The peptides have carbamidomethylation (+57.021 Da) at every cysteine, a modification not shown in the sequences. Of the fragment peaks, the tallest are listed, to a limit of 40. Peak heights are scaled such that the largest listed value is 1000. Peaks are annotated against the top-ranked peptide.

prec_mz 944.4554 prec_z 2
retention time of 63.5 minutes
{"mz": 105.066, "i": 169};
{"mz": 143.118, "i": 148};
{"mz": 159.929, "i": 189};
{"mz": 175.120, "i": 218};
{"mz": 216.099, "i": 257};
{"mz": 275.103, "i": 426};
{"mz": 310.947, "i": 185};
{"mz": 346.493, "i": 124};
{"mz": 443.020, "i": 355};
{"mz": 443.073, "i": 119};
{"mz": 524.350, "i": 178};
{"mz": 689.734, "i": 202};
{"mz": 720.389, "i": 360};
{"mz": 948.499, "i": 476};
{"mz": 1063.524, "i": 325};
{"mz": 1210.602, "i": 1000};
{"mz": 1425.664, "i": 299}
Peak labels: {"y1 +R": 175.12, "y6": 720.39, "y8 +VE": 948.50, "y9 +D": 1063.52, "y10 +F": 1210.60, "y12 +SQ": 1425.66, "b2-H2O": 275.10, "int SQ": 216.10}
Proposed peptide: EYGLSQFDVETLTTER - 0.90
Modified residues: none
Molecular formula: C82H126N20O31
Mass error: +3.4 ppm
Intensity explained: 67%
Protein: Aspartyl/glutamyl-tRNA(Asn/Gln) amidotransferase subunit B (gatB, A0AA87TEE4)
Protein positions: 322-337
Precursor neutral mass: 1886.896 Da
Order not fixed by the main ion series: E1-L4, S5-Q6, V9-E10, T11-E15

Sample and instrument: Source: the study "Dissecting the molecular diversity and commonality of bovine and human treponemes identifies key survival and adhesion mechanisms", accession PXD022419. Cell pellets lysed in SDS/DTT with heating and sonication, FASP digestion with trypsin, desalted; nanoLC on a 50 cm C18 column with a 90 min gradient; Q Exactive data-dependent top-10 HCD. For digestion, trypsin was used. Analysis was carried out on Q Exactive.